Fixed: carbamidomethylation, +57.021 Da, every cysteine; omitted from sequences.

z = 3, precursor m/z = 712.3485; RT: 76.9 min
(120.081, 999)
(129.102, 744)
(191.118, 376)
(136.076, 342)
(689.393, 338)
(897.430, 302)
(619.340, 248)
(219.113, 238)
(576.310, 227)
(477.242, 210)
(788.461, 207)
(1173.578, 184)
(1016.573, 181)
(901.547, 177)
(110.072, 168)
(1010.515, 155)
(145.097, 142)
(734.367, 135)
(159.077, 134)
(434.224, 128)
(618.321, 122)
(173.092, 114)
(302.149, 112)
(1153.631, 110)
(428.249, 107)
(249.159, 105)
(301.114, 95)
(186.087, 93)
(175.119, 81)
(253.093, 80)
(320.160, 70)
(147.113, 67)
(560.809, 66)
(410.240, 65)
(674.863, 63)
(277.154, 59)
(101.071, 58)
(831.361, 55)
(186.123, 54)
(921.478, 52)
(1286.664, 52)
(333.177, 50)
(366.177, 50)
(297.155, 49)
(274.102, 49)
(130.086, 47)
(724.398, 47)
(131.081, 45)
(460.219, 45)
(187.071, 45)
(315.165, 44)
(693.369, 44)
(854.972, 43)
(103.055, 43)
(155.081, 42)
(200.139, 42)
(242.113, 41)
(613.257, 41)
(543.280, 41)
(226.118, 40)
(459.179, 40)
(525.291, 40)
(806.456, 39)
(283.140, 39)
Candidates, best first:
* FATASADGQIYIYDGKTGEK | high, 99%
Theoretical neutral mass: 2134.0219 Da; Error: +0.8 ppm; Species: Homo sapiens; Order not shown by the fragments: F1-A2, A4-Q9, G15-K16, G18-E19
Fragment annotation: 101.071 (imm. Q); 120.081 (imm. F); 129.102 (y1-H2O); 130.086 (y1-NH3); 131.081 (internal-AS-CO); 136.076 (imm. Y); 145.097 (internal-AT-CO); 147.113 (y1); 155.081 (internal-AT-H2O); 159.077 (internal-AS); 173.092 (internal-AT); 186.087 (internal-GQ); 186.123 (internal-GK); 187.071 (internal-AD); 191.118 (a2); 219.113 (b2); 249.159 (internal-IY-CO); 274.102 (internal-SAD); 277.154 (internal-IY); 301.114 (internal-DGQ); 302.149 (b3-H2O); 315.165 (y3-H2O); 320.160 (b3); 333.177 (y3); 434.224 (y4); 460.219 (b5-H2O); 619.340 (y6); 734.367 (y7); 831.361 (b9-H2O); 897.430 (y8); 1010.515 (y9); 1173.578 (y10); 1286.664 (y11)

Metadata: The sample comes from Homo sapiens. Sample details: material: primary fibroblasts; treatment: interleukin 1-beta; extract: cytoplasmic fraction; method: Q Exactive, data-dependent, label-free. Protease: trypsin. Precursor fragmentation: HCD.